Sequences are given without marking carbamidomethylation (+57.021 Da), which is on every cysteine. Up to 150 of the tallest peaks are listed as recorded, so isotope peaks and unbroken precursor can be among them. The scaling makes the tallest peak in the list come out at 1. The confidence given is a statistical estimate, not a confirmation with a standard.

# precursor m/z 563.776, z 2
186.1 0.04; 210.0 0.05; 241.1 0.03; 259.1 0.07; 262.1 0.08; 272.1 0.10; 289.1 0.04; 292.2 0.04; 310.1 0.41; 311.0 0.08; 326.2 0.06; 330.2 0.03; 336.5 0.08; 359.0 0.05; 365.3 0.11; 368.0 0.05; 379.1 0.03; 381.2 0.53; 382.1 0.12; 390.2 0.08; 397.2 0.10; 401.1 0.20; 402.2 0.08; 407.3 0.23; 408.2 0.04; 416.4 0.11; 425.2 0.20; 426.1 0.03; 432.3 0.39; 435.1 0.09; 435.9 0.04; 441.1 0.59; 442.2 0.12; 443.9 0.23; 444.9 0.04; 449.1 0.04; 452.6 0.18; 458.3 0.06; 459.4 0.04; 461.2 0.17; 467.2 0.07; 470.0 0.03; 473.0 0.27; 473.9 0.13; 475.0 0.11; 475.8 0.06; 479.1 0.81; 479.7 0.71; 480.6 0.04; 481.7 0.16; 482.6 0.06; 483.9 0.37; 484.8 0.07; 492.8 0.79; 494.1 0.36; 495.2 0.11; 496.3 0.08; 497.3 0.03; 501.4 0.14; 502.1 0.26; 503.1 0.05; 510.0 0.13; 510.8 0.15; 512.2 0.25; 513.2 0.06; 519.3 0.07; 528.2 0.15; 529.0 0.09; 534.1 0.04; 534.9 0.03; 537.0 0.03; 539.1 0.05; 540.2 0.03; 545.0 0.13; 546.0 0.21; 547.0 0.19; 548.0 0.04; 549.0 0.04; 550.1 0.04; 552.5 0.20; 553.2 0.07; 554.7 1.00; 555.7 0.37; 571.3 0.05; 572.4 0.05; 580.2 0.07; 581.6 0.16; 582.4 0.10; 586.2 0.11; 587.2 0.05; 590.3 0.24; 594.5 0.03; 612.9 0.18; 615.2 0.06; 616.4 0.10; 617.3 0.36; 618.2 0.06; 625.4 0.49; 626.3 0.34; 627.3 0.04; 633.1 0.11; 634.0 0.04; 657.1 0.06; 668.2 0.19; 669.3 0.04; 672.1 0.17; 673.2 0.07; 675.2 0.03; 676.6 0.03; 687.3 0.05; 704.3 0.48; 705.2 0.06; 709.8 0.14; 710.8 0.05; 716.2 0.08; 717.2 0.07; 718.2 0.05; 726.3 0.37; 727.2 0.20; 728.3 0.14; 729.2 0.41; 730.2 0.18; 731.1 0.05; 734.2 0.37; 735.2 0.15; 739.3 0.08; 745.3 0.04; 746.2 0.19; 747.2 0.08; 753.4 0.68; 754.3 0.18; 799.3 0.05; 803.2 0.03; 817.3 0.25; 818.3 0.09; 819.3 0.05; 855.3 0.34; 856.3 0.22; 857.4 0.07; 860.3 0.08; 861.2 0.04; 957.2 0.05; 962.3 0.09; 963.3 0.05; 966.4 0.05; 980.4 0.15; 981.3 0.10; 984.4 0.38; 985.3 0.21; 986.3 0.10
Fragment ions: 272.1 b3, 310.1 y2, 381.2 y3, 382.1 y3 13C, 401.1 b4, 402.2 b4 13C, 492.8 y8++, 494.1 y4, 495.2 y4 13C, 502.1 b5, 503.1 b5 13C, 528.2 y9++, 554.7 p-H2O++, 615.2 b6-H2O, 625.4 y5, 633.1 b6, 634.0 b6 13C, 726.3 y6, 727.2 y6 13C, 746.2 b7, 747.2 b7 13C, 799.3 b8-H2O, 817.3 b8, 818.3 b8 13C, 855.3 y7, 856.3 y7 13C, 962.3 b9-H2O, 963.3 b9-H2O 13C, 966.4 y8-H2O, 980.4 b9, 981.3 b9 13C, 984.4 y8, 985.3 y8 13C
Likeliest peptide: AAEETMLAYK, probability 99%
Modified residues: none
Explained intensity: 34%
Bond coverage: 9 of 9
Measured neutral mass: 1125.537 Da

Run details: Protease used: trypsin. Fragmentation type: CID. Expect fragment mass errors of up to 0.5 m/z.